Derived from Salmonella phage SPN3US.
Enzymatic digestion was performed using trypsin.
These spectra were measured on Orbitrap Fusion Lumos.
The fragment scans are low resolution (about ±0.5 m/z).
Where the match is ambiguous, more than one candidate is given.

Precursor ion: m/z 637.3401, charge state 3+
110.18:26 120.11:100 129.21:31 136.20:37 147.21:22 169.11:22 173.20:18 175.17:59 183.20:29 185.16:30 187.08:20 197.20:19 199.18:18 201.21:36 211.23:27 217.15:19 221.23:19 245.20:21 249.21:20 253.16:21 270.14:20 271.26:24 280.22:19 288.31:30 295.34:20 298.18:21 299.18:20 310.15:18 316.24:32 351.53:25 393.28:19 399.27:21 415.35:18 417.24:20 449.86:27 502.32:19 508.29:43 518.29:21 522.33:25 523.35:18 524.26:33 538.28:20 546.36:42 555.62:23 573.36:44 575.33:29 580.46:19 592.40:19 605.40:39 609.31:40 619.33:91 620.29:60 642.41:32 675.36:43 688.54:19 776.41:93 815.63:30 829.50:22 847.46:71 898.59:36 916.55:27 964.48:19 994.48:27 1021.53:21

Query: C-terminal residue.
Residue: arginine (R).

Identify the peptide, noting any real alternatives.
1. LPHVASPLTFATEEEIR, 99%

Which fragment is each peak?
{"imm F": 120.11, "y6": 776.41, "y7": 847.46, "y1": 175.17, "y5": 675.36, "y4": 546.36, "b6": 605.40, "b8": 815.63, "y2": 288.31, "a2": 183.20, "y8": 994.48, "b9-H2O++": 449.86, "b2": 211.23, "b9": 916.55, "imm H": 110.18, "y2-NH3": 271.26, "y7-H2O": 829.50, "b5": 518.29, "y3-H2O or b8-H2O++": 399.27, "y3": 417.24}

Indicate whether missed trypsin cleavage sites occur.
Zero.

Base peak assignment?
The ion imm F accounts for m/z 120.11: the immonium ion of phenylalanine.

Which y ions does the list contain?
y1, y2, y3, y4, y5, y6, y7 and y8.